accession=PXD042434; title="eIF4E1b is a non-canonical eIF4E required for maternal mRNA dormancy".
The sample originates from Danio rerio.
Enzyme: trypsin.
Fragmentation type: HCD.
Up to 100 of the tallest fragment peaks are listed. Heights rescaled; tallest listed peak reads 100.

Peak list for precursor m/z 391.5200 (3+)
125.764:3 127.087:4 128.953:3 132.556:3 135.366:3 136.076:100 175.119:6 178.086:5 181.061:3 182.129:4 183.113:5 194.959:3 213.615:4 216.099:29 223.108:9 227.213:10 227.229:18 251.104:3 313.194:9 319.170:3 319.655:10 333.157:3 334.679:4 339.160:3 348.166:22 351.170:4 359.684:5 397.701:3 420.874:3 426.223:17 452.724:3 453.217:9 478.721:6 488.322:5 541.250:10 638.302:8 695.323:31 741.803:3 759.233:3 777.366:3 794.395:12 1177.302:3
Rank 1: YSQVGPDHNR
Confidence: 0.99
Chemical formula: C49H73N17O17 | Theoretical neutral mass: 1171.5370 Da | Intensity explained: 72% | Bonds covered: 7 of 9 | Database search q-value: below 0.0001 | From protein: RNA helicase (dhx9, A0A8M1P3F9) | Order taken from the database: Y1-S2, H8-N9
Fragment matches: {"175.119": "y(1)", "426.223": "y(3)", "213.615": "y(3)++", "541.250": "y(4)", "638.302": "y(5)", "319.655": "y(5)++", "695.323": "y(6)", "348.166": "y(6)++", "794.395": "y(7)", "397.701": "y(7)++", "251.104": "b(2)", "339.160": "y(6)-H2O++", "777.366": "y(7)-NH3", "452.724": "y(8)-H2O++", "453.217": "y(8)-NH3++", "223.108": "a(2)", "351.170": "a(3)", "216.099": "int. SQ", "136.076": "Y immonium"}